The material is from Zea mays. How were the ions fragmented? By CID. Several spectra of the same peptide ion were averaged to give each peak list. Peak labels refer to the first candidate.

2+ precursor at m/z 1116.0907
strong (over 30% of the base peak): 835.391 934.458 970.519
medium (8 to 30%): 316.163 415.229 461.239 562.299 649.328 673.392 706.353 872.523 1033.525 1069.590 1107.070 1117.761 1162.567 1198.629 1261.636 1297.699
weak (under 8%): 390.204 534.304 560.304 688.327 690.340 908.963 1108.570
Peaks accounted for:
390.204 → y4
461.239 → y5
560.304 → y6
673.392 → y7
970.519 → y10
1069.590 → y11
1198.629 → y12
1297.699 → y13
908.963 → y18^2+
316.163 → b3
415.229 → b4
562.299 → b5
649.328 → b6
706.353 → b7
835.391 → b8
934.458 → b9
1033.525 → b10
1162.567 → b11
1261.636 → b12
534.304 → a5
1107.070 → parent-H2O^2+
Best hit: MLAVFSGEVVEVPAELVAAGSR (99%)
Elemental formula: C99H163N25O31S